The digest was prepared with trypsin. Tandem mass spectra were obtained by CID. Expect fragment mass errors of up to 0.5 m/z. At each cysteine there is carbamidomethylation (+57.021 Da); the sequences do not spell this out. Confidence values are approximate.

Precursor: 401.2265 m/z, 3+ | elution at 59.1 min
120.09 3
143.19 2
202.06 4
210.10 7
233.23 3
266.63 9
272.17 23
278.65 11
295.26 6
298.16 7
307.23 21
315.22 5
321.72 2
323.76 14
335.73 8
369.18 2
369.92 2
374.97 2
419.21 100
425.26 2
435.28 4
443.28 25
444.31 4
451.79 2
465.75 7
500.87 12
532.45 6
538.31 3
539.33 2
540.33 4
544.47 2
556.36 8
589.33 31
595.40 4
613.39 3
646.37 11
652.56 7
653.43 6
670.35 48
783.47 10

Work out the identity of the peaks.
- 272.17: y2 +PR
- 419.21: y3 +F
- 210.10: y3 2+
- 532.45: y4 +L
- 266.63: y4 2+
- 589.33: y5 +G
- 295.26: y5 2+
- 646.37: y6 +G
- 323.76: y6 2+
- 500.87: y9 2+ +IQI
- 544.47: y10 2+ +S
- 202.06: b2 +NS
- 315.22: b3 +I
- 443.28: b4 +Q
- 556.36: b5 +I
- 278.65: b5 2+
- 613.39: b6 +G
- 307.23: b6 2+
- 670.35: b7 +G
- 335.73: b7 2+
- 783.47: b8 +L
- 465.75: b9 2+ +F
- 425.26: b4-H2O
- 538.31: b5-H2O
- 595.40: b6-H2O
- 120.09: F immonium

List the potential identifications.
{"NSIQIGGLFPR": "very strong"}